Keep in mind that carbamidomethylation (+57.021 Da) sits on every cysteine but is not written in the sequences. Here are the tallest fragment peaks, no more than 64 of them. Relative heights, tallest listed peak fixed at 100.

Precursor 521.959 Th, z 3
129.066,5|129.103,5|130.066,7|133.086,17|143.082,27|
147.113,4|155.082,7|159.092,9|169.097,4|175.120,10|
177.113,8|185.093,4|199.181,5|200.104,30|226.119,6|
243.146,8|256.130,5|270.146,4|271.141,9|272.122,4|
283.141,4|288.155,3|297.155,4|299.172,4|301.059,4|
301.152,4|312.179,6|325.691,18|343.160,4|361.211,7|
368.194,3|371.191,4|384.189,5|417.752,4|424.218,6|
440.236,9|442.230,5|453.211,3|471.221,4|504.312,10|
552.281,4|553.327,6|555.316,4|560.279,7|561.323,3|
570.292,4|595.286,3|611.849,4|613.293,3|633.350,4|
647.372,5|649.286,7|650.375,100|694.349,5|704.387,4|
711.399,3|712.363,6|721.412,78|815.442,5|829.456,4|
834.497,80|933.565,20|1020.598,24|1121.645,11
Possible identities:
1. AAGAATTSVIAPLQHR	high, 99%
Intensity explained: 73%; Bonds covered: 14 of 15
Peaks accounted for:
129.066,5 <internal-AG>|129.103,5 <none>|130.066,7 <none>|133.086,17 <none>|143.082,27 <b2>|
147.113,4 <none>|155.082,7 <none>|159.092,9 <none>|169.097,4 <internal-AP>|175.120,10 <y1>|
177.113,8 <none>|185.093,4 <none>|199.181,5 <none>|200.104,30 <b3>|226.119,6 <none>|
243.146,8 <a4>|256.130,5 <none>|270.146,4 <internal-TSV-H2O>|271.141,9 <b4>|272.122,4 <none>|
283.141,4 <none>|288.155,3 <internal-TSV>|297.155,4 <none>|299.172,4 <none>|301.059,4 <none>|
301.152,4 <internal-GAAT>|312.179,6 <y2>|325.691,18 <y5²⁺>|343.160,4 <none>|361.211,7 <y6²⁺>|
368.194,3 <none>|371.191,4 <none>|384.189,5 <none>|417.752,4 <y7²⁺>|424.218,6 <none>|
440.236,9 <y3>|442.230,5 <none>|453.211,3 <none>|471.221,4 <none>|504.312,10 <none>|
552.281,4 <none>|553.327,6 <y4>|555.316,4 <none>|560.279,7 <none>|561.323,3 <y10²⁺>|
570.292,4 <none>|595.286,3 <none>|611.849,4 <y11²⁺>|613.293,3 <b8-H2O>|633.350,4 <y5-NH3>|
647.372,5 <y12²⁺>|649.286,7 <none>|650.375,100 <y5>|694.349,5 <none>|704.387,4 <y6-NH3>|
711.399,3 <y14²⁺>|712.363,6 <b9-H2O>|721.412,78 <y6>|815.442,5 <none>|829.456,4 <none>|
834.497,80 <y7>|933.565,20 <y8>|1020.598,24 <y9>|1121.645,11 <y10>

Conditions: For digestion, trypsin was used. The spectra come from Q Exactive, and fragmentation was by HCD.